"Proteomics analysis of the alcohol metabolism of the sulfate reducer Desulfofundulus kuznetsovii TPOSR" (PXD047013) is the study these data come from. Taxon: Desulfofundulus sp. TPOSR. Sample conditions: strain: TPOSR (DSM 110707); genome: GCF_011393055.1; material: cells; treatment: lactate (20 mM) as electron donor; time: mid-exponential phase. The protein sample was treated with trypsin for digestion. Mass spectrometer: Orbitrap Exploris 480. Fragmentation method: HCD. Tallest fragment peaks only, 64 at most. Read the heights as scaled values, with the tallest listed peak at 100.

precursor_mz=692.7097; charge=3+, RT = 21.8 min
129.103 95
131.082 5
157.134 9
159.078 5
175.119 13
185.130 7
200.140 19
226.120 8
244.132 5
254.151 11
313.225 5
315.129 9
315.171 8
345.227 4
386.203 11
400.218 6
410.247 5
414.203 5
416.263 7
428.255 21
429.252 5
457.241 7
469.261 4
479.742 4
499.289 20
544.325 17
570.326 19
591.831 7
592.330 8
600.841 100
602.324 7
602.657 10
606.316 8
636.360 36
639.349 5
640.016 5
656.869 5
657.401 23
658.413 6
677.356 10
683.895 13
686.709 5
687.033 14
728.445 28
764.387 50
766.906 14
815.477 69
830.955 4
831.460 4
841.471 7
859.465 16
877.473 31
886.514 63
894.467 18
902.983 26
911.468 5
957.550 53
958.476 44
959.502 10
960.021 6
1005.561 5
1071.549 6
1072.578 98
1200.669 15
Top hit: GTISGKGELNNKISAHFFR
Confidence in the match: very high
Modified residues: none
Mass error: +7.7 ppm
Intensity explained: 27%
Backbone bonds with an ion: 12 of 18
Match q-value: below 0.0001
Order not fixed by the main ion series: G1-T2, G7-N11
Matched peaks: y6 = 764.387, y7 = 877.473, y16^2 = 902.983, internal KGEL = 428.255, y16-NH3^2 = 894.467, y15^2 = 859.465, p-NH3^3 = 687.033, y13^2 = 766.906, y1 = 175.119, b3-H2O = 254.151, y16^3 iso1 = 602.657, y5 = 677.356, y4 = 606.316, internal KGE = 315.171, y16^3 = 602.324, b11 = 1071.549, y8 = 1005.561, y17^3 = 640.016, a2 = 131.082, b13^2 = 656.869, p-H2O^3 = 686.709, internal GELN = 414.203, b2 = 159.078, y14^2 iso1 = 831.460, y3 = 469.261, y14^2 = 830.955